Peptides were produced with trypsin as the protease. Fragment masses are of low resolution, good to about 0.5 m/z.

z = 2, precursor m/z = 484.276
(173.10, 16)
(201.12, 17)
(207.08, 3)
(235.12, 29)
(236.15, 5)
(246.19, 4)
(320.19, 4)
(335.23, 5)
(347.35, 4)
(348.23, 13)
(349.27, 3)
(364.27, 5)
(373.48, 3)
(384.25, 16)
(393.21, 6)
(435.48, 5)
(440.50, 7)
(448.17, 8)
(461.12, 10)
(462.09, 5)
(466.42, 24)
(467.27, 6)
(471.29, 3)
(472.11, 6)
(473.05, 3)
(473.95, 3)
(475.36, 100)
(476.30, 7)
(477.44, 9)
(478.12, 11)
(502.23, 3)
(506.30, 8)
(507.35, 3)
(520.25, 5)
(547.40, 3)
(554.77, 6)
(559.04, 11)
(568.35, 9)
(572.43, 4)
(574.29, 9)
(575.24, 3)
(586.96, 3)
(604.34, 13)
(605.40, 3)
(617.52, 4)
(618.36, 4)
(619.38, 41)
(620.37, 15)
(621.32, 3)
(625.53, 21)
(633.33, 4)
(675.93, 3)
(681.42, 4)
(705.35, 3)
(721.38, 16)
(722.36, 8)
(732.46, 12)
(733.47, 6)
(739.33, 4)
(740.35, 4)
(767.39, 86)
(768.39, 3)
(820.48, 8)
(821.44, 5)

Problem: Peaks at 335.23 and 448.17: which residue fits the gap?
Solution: The match is leucine or isoleucine (L/I): gap 112.94, residue mass 113.08.

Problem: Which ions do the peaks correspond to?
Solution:
- a2, 173.10
- b2, 201.12
- y3, 335.23
- b3, 364.27
- y7²⁺, 384.25
- y4, 448.17
- parent-H2O²⁺, 475.36
- b5-H2O, 502.23
- b5, 520.25
- y5, 547.40
- y6, 604.34
- b6, 633.33
- y7, 767.39
- y7 isotope, 768.39

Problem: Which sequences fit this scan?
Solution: {"SIYGVLSTK": "99%"}

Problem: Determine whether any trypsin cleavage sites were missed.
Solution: None present.

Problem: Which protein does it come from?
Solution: Disintegrin domain-containing protein (A0A8W8KXW3), residues 10 to 18.

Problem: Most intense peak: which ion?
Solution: Identity of m/z 475.36: parent-H2O²⁺ - the whole peptide after loss of water.

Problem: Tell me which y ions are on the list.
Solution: y3, y4, y5, y6 and y7.